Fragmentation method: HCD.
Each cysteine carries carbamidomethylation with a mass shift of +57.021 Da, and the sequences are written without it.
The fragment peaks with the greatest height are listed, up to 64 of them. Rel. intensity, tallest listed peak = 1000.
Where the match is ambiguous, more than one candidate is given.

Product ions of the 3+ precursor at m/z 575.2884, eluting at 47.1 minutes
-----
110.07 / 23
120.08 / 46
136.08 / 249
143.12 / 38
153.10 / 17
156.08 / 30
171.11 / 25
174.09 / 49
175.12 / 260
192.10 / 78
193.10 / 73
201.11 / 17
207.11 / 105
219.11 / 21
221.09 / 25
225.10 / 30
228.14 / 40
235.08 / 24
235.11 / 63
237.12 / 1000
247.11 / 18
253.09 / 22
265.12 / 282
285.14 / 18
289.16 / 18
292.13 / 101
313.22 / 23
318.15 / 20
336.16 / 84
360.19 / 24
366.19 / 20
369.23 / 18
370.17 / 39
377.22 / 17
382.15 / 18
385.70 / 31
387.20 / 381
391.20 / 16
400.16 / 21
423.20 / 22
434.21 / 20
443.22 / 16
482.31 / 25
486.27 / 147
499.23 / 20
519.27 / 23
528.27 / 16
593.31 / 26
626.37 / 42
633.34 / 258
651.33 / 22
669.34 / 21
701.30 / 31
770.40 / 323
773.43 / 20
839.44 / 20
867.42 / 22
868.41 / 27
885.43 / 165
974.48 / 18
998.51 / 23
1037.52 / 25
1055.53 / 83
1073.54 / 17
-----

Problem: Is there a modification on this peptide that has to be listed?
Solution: Yes, record deamidation on N9.

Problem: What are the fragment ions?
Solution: y1 +R (175.12), y3 +PD (387.20), y4 +V (486.27), y5 +F (633.34), y6 +H (770.40), y6 2+ (385.70), y7 +N[Deamidated] (885.43), y7 2+ (443.22), y8 +L (998.51), y9 +G (1055.53), y9 2+ (528.27), b2 +TY (265.12), b3 +A (336.16), b12 2+ (669.34), y3-NH3 (370.17), y7-H2O (867.42), y7-H2O 2+ (434.21), y9-H2O (1037.52), y9-H2O 2+ (519.27), b2-H2O (247.11), b3-H2O (318.15), a2 (237.12), internal-GL-CO (143.12), internal-GL (171.11), internal-YG-CO (193.10), internal-YA-CO (207.11), internal-YG (221.09), internal-N[Deamidated]H-CO (225.10), internal-GLG (228.14), internal-YA (235.11), internal-N[Deamidated]H (253.09), internal-HF (285.14), internal-AYG (292.13), internal-YGLG (391.20), internal-N[Deamidated]HF (400.16), internal-GLN[Deamidated]H (423.20), internal-N[Deamidated]HFV (499.23), imm. H (110.07), imm. F (120.08), imm. Y (136.08)

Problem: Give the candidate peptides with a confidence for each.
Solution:
#1 TYAYGLGLN[Deamidated]HFVPDR (firm)

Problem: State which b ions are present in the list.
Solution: b2, b3 and b12.